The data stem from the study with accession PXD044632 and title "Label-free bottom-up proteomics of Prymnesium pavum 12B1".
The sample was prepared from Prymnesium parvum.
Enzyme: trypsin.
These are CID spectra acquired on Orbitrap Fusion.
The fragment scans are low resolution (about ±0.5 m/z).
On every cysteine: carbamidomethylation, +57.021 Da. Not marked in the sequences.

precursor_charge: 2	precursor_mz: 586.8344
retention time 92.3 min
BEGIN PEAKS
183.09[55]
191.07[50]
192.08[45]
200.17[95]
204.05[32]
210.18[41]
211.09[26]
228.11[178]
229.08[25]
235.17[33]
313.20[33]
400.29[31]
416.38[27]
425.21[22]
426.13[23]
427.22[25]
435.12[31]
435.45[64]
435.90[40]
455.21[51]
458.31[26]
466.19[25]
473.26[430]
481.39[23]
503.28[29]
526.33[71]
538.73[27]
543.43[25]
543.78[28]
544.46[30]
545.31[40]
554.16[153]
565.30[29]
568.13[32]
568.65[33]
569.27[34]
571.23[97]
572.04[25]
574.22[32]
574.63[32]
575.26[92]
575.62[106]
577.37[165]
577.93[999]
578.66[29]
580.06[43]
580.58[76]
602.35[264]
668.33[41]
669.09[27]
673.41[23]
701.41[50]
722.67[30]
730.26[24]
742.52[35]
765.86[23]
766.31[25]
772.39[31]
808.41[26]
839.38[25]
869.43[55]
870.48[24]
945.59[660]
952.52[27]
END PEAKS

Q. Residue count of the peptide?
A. The peptide has 11 residues.

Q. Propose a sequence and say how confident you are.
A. QVPFVGEVLGK
Probability: 0.99
Other possibilities: none found

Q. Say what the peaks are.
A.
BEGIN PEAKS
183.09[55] n/a
191.07[50] n/a
192.08[45] n/a
200.17[95] a2
204.05[32] y2
210.18[41] b2-H2O
211.09[26] n/a
228.11[178] b2
229.08[25] n/a
235.17[33] n/a
313.20[33] n/a
400.29[31] n/a
416.38[27] n/a
425.21[22] n/a
426.13[23] n/a
427.22[25] n/a
435.12[31] n/a
435.45[64] n/a
435.90[40] n/a
455.21[51] b4-NH3
458.31[26] n/a
466.19[25] n/a
473.26[430] y9²⁺
481.39[23] n/a
503.28[29] n/a
526.33[71] n/a
538.73[27] n/a
543.43[25] n/a
543.78[28] n/a
544.46[30] n/a
545.31[40] y5
554.16[153] b5-NH3
565.30[29] n/a
568.13[32] n/a
568.65[33] n/a
569.27[34] n/a
571.23[97] b5
572.04[25] b5 M+1
574.22[32] n/a
574.63[32] n/a
575.26[92] n/a
575.62[106] n/a
577.37[165] n/a
577.93[999] p-H2O²⁺
578.66[29] n/a
580.06[43] n/a
580.58[76] n/a
602.35[264] y6
668.33[41] n/a
669.09[27] n/a
673.41[23] n/a
701.41[50] y7
722.67[30] n/a
730.26[24] n/a
742.52[35] n/a
765.86[23] n/a
766.31[25] n/a
772.39[31] n/a
808.41[26] n/a
839.38[25] b8-NH3
869.43[55] n/a
870.48[24] n/a
945.59[660] y9
952.52[27] b9-NH3
END PEAKS